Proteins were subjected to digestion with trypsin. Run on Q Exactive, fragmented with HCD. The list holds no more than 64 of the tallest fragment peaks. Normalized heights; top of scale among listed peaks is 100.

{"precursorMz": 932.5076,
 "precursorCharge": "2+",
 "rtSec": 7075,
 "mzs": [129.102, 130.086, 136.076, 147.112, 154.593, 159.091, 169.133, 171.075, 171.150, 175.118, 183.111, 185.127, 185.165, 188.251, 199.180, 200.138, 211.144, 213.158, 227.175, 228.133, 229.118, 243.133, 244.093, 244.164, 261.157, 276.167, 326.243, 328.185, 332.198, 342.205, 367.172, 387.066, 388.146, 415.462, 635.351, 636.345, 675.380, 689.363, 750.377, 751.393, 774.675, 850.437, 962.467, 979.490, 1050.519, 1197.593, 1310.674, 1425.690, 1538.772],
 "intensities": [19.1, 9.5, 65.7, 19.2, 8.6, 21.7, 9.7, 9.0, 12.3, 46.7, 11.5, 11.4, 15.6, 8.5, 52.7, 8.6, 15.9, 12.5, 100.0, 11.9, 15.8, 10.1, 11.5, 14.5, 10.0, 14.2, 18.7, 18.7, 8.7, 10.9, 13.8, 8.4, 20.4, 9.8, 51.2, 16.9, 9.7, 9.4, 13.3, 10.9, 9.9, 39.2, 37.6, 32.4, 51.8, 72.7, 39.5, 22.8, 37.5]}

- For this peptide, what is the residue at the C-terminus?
  Arginine (R)

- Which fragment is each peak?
  136.076: Imm-Y | 175.118: y1 | 185.165: int. LV-CO | 199.180: a2 | 213.158: int. LV | 227.175: b2 | 229.118: int. LD | 261.157: int. LF | 276.167: y2 | 326.243: b3 | 328.185: int. VLD | 332.198: int. LFA | 635.351: y5 | 850.437: y7 | 962.467: y8-NH3 | 979.490: y8 | 1050.519: y9 | 1197.593: y10 | 1310.674: y11 | 1425.690: y12 | 1538.772: y13

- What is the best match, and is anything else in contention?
  LLVLDLFAESQPVYTR
Conf.: 0.90
Other possibilities: none found

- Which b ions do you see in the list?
  b2 and b3.

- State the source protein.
  Alpha-N-acetylglucosaminidase (NAGLU, P54802), residues 378 to 393.

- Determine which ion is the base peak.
  The peak at m/z 227.175 belongs to b2, i.e. the first 2 residues (LL), charge 1+.